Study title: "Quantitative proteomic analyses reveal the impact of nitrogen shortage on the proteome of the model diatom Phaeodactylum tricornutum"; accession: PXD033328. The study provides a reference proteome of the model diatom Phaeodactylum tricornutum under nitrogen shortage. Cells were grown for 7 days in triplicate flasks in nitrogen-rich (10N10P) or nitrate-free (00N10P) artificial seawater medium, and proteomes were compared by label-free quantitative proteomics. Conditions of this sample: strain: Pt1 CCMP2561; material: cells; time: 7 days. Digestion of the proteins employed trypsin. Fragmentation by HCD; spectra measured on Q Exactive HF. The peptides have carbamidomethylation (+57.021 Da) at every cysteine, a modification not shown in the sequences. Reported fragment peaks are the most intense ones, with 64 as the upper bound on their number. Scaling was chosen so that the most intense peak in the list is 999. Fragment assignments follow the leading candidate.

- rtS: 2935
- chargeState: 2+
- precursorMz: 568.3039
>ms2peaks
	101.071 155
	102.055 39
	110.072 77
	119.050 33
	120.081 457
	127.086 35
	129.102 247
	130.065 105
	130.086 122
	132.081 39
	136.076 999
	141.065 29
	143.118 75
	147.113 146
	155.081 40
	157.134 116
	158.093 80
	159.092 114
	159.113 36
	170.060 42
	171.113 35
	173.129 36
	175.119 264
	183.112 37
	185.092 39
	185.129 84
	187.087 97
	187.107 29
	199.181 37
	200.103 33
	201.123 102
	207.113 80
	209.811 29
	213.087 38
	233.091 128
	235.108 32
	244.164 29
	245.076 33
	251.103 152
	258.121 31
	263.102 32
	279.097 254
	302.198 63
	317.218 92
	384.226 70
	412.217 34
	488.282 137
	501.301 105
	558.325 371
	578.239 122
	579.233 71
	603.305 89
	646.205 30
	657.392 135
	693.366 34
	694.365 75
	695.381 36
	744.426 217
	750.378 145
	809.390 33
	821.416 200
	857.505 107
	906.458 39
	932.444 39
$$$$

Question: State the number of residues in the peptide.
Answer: It has 11 residues.

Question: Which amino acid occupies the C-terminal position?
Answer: Lysine [K].

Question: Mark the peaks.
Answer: {"y1+ +K": 147.11, "y3+ +GL": 317.22, "y5+ +PS": 501.30, "y6+ +G": 558.33, "y7+ +V": 657.39, "y8+ +S": 744.43, "y9+ +L": 857.51, "b2+ +YD": 279.10, "y1-H2O+": 129.10, "y1-NH3+": 130.09, "a2+": 251.10, "immonium Y": 136.08}

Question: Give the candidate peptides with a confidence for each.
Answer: YDLSVGPSGLK (99%)